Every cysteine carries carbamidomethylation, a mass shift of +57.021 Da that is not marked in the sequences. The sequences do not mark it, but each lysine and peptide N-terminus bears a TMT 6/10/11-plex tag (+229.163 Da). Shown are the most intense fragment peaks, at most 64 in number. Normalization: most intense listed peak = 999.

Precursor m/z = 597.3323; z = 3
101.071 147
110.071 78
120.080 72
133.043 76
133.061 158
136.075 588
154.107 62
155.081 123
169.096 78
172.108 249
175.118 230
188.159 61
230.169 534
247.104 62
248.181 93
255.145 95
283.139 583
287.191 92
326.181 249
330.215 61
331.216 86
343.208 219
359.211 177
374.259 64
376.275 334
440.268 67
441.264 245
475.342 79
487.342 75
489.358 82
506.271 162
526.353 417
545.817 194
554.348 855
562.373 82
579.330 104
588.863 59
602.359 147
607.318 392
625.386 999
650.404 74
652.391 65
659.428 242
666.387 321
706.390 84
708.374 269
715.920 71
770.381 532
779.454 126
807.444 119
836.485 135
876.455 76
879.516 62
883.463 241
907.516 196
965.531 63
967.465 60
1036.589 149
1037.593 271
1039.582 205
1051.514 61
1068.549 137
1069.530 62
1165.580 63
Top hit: GPGLAPGQLYTYPAR
Probability: 99%
Elemental formula: C80[13C]4H129N20[15N]O22; Matched intensity: 61%; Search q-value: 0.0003; Organism: Gallus gallus; Neutral mass: 1788.975 Da; Order not fixed by the main ion series: P2-G3, P13-A14
Ions assigned: 101.071 is Imm-Q; 136.075 is Imm-Y; 155.081 is internal-PG; 169.096 is internal-AP; 172.108 is y3++; 175.118 is y1+; 230.169 is whole tag; 283.139 is internal-PGQ; 287.191 is b1+; 326.181 is y3-NH3+; 343.208 is y3+; 441.264 is b3+; 506.271 is y4+; 526.353 is a4+; 554.348 is b4+; 607.318 is y5+; 625.386 is b5+; 770.381 is y6+; 779.454 is b7+; 883.463 is y7+; 907.516 is b8+; 1051.514 is y9-NH3+; 1068.549 is y9+

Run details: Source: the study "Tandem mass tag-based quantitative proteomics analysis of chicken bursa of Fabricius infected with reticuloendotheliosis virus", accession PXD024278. Derived from Gallus gallus. Experimental condition: strain: specific-pathogen-free chicken; material: bursa of Fabricius; fraction: 5. The protease used was trypsin. Note that the data were acquired on Q Exactive Plus with HCD fragmentation.